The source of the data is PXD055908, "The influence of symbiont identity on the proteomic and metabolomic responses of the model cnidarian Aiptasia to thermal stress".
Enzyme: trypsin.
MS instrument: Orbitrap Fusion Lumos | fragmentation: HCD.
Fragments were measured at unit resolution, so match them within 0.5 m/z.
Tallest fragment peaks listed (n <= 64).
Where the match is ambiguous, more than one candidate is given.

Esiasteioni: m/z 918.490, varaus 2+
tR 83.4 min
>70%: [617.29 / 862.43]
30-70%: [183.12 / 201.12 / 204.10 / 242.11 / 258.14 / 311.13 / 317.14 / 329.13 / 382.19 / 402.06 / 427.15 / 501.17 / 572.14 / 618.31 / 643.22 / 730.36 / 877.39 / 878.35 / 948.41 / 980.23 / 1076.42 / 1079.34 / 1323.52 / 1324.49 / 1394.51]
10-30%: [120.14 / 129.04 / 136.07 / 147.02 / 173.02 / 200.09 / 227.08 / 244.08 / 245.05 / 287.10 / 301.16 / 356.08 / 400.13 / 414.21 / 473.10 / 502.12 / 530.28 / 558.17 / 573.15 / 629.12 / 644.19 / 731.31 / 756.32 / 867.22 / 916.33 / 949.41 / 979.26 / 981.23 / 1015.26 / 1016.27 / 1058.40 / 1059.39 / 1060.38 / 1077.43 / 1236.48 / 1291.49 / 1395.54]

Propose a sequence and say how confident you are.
{"LSIGAASC(+57.02)QAFISNVLGK": "99%"}

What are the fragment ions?
y1 +K 147.02 | y2 +G 204.10 | y3 +L 317.14 | y5 +NV 530.28 | y6 +S 617.29 | y7 +I 730.36 | y8 +F 877.39 | y9 +A 948.41 | y10 +Q 1076.42 | y11 +C(+57.02) 1236.48 | y12 +S 1323.52 | y13 +A 1394.51 | y17++ 862.43 | b2 +LS 201.12 | y1-H2O 129.04 | b2-H2O 183.12 | a2 173.02 | a5 414.21 | imm(F) 120.14 | y6 13C 618.31 | y8 13C 878.35 | y9 13C 949.41 | y10 13C 1077.43 | y12 13C 1324.49 | y13 13C 1395.54